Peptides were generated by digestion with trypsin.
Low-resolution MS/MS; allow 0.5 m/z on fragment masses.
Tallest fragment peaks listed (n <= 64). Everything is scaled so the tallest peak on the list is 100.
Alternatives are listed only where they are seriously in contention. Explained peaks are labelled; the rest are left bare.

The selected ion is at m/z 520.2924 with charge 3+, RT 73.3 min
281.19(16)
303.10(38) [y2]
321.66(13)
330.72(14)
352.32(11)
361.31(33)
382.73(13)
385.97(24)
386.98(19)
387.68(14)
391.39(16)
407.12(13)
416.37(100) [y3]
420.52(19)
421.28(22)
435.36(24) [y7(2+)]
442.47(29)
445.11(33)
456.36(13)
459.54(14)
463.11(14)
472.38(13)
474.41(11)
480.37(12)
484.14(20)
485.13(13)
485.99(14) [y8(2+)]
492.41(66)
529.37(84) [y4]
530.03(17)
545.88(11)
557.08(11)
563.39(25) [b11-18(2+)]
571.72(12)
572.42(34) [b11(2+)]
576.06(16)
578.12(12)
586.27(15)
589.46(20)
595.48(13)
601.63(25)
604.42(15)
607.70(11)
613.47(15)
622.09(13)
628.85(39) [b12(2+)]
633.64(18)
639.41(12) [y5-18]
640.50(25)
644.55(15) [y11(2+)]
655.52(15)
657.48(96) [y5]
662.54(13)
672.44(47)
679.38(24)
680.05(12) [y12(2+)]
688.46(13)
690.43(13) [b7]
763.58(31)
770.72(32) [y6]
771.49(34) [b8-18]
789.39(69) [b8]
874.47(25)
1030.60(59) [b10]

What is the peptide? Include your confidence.
LSADMATVLQLLQR [secure]

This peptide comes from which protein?
Voltage-gated inwardly rectifying potassium channel KCNH2 (Kcnh2, O35219, Mus musculus), residues 1059 to 1072; it is shared, with other genes numbering 1.

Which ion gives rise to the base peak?
The identity of the m/z 416.37 peak is y3: the last 3 residues (LQR), charge 1+.

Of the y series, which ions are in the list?
y2, y3, y4, y5, y6, y7, y8, y11 and y12.

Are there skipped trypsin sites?
No missed sites.